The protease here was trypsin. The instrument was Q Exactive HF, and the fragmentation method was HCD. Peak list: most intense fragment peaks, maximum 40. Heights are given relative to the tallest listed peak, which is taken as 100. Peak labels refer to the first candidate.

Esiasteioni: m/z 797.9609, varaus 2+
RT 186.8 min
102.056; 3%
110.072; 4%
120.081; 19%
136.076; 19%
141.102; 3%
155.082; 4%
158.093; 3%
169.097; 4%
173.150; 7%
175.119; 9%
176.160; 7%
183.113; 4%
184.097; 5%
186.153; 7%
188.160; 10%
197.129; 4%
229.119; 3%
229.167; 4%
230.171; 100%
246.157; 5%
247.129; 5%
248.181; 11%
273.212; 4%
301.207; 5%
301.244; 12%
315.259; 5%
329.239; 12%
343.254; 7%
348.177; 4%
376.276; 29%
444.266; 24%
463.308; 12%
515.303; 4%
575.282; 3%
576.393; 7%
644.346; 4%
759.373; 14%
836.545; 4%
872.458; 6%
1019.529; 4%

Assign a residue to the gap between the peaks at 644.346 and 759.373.
The separation is 115.027, consistent with aspartate (D) at residue mass 115.027.

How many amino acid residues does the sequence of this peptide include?
Residue count: 10.

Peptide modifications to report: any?
Yes; a TMT 6/10/11-plex tag on the N-terminus and a TMT 6/10/11-plex tag on K10.

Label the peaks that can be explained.
y1+ +K[TMT6plex] 376.276
y2+ +S 463.308
y3+ +L 576.393
y5+ +LF 836.545
b1+ +[TMT6plex]-V 329.239
b2+ +D 444.266
b3+ +A 515.303
b4+ +E 644.346
b5+ +D 759.373
b6+ +L 872.458
b7+ +F 1019.529
a1+ 301.244
Imm-E 102.056
Imm-F 120.081
tag ion 230.171

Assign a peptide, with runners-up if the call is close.
[TMT6plex]-VDAEDLFLSK[TMT6plex]
Match confidence: confident

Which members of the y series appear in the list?
y1, y2, y3 and y5.

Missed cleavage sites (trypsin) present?
No, none.

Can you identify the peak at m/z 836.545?
The peak at m/z 836.545 is assigned to y5+, which represents the last 5 residues (LFLSK), charge 1+.